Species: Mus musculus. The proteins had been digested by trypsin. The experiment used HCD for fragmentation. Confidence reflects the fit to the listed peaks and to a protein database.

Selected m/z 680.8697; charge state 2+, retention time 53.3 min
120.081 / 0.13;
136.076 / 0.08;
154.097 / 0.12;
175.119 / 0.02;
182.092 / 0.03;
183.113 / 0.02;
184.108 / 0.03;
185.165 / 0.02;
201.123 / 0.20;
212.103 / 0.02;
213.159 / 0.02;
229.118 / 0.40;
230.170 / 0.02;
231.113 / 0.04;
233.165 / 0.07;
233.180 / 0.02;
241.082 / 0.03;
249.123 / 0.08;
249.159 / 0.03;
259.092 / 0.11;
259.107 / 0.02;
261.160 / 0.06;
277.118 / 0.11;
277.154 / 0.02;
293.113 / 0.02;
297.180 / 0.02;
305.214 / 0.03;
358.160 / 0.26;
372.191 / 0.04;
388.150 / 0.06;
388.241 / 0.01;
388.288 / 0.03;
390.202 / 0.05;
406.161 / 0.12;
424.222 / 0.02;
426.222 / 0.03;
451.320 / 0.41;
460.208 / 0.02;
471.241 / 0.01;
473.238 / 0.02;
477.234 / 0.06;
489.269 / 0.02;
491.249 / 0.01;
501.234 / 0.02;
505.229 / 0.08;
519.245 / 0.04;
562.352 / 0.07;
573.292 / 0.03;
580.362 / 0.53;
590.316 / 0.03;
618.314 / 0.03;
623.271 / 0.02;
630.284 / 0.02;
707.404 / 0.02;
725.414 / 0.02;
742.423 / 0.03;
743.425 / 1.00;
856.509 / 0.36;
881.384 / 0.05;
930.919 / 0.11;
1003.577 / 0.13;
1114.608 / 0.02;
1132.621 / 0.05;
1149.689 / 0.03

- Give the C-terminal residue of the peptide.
  K, lysine.

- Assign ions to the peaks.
  m/z 743.43: y3+
m/z 580.36: y2+
m/z 451.32: y1+
m/z 229.12: b2+
m/z 856.51: y4+
m/z 358.16: b3+
m/z 201.12: a2+
m/z 1003.58: y5+
m/z 120.08: imm F
m/z 406.16: internal EEF
m/z 259.09: internal EE
m/z 277.12: internal EF
m/z 136.08: imm Y
m/z 505.23: b4+
m/z 249.12: internal EF-CO
m/z 562.35: y2-H2O+
m/z 233.17: internal FL-CO
m/z 388.15: internal EEF-H2O
m/z 261.16: internal FL
m/z 477.23: a4+
m/z 390.20: internal EFL
m/z 1132.62: y6+
m/z 519.25: internal EEFL
m/z 372.19: internal EFL-H2O
m/z 590.32: a5+
m/z 249.16: internal LY-CO
m/z 241.08: internal EE-H2O
m/z 305.21: intact tag
m/z 618.31: b5+
m/z 293.11: internal YE
m/z 725.41: y3-H2O+
m/z 259.11: internal EF-H2O
m/z 277.15: internal LY
m/z 1114.61: y6-H2O+
m/z 424.22: internal FLY

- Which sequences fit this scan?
  #1 VEEFLYEK(+304.21), probability 99%

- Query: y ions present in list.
  y1, y2, y3, y4, y5 and y6.

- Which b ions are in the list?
  b2, b3, b4 and b5.

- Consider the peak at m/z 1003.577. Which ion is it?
  That peak, m/z 1003.577, is y5+: the last 5 residues (FLYEK), charge 1+.

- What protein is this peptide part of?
  Endophilin-B2 (Sh3glb2, Q8R3V5), residues 72 to 79.